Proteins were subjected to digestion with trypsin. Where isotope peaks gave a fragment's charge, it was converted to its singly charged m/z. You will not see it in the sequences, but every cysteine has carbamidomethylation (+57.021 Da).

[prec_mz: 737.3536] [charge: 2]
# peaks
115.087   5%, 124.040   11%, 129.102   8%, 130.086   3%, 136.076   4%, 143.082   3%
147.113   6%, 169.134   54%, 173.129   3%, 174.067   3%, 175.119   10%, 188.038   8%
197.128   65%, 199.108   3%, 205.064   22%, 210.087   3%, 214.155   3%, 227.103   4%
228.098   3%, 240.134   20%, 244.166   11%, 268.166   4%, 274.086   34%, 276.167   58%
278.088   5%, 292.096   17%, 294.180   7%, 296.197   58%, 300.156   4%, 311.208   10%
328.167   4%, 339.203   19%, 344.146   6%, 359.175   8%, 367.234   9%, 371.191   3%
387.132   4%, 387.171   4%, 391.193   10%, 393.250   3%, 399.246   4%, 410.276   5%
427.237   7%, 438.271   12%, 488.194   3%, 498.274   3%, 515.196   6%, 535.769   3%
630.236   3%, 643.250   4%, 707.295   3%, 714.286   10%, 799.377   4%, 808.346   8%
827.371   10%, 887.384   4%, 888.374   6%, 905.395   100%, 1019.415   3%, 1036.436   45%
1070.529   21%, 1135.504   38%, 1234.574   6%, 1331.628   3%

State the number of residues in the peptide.
A total of 14 residues.

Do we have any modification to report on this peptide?
None to report.

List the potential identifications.
AAPVVMPTNSDDTR, 99%

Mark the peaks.
115.087	a2
143.082	b2
169.134	int. PV-CO
175.119	y1
197.128	int. PV
199.108	int. PT
240.134	b3
268.166	int. APV
276.167	y2
296.197	int. PVV
311.208	a4
328.167	int. VMP
339.203	b4
367.234	int. APVV
391.193	y3
410.276	a5
427.237	int. PVVM
438.271	b5
630.236	int. PTNSDD
707.295	y6
808.346	y7
887.384	y8-H2O
888.374	y8-NH3
905.395	y8
1019.415	y9-NH3
1036.436	y9
1135.504	y10
1234.574	y11
1331.628	y12

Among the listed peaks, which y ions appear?
y1, y2, y3, y6, y7, y8, y9, y10, y11 and y12.

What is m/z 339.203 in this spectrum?
m/z: 339.203 | Ion: b4 | Description: the first 4 residues (AAPV), charge 1+

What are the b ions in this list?
b2, b3, b4 and b5.